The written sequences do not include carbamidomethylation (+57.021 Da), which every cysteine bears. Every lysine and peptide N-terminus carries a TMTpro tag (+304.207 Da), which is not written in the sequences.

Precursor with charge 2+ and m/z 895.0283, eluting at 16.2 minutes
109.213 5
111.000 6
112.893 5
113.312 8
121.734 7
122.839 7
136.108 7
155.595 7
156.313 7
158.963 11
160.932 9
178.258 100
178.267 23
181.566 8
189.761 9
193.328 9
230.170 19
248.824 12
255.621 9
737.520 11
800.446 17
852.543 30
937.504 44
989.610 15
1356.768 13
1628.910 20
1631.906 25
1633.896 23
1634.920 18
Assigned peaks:
800.446: y4
937.504: y5
737.520: b1
852.543: b2
989.610: b3
Ranking:
1) KDHGEYK, fairly high
Modified residues: only the fixed ones | Error: +3.8 ppm | Explained intensity: 24% | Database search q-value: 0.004 | Protein: Myomesin 2 (Myom2, Q14BI5) | Location: 1193-1199 | Residues the ladder does not order: G4-K7

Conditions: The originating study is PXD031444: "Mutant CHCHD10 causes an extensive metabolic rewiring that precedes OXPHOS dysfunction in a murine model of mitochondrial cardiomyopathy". Organism(s): Mus musculus. Conditions of this sample: material: heart. Protein cleavage by trypsin. Instrument: Orbitrap Fusion Lumos; fragmentation: HCD.